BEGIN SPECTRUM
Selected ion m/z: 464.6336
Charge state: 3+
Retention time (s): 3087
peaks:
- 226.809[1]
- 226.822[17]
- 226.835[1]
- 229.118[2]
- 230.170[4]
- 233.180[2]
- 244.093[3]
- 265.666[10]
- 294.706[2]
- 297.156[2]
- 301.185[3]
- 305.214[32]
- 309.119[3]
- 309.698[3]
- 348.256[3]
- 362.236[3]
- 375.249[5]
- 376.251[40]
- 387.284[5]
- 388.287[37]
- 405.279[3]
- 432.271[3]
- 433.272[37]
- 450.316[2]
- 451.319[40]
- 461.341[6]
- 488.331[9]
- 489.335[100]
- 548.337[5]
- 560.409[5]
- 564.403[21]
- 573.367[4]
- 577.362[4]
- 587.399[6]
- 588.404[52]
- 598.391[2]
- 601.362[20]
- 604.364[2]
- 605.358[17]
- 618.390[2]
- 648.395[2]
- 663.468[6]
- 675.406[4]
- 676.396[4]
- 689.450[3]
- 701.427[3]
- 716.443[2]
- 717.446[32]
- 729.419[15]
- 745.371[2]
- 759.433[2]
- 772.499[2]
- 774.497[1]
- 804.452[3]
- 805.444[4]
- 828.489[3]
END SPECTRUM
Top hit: [TMTpro]-GAPAQVIK[TMTpro]
How sure: 99%
Mods: a TMTpro tag on the N-terminus and a TMTpro tag on K8; Calculated mass: 1390.8793 Da; Share of listed intensity explained: 31%; Protein: tRNA-specific 2-thiouridylase MnmA (mnmA, Q6MLR7); Residues: 315-322; Observed mass: 1390.879 Da
Matched peaks: y1 = 451.319; y2 = 564.403; y3 = 663.468; b1 = 362.236; b2 = 433.272; b4 = 601.362; b5 = 729.419; b6 = 828.489; y4-NH3 = 774.497; a2 = 405.279; a4 = 573.367; a5 = 701.427; int PAQ = 297.156; intact tag = 305.214

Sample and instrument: This sample is of Bdellovibrio bacteriovorus HD100 origin. Conditions of this sample: strain: HD100 and K-12 MG1655; material: cell pellet; genotype: wild type; medium: Ca/HEPES buffer. The protein sample was treated with trypsin for digestion. The instrument in this experiment was Orbitrap Fusion Lumos.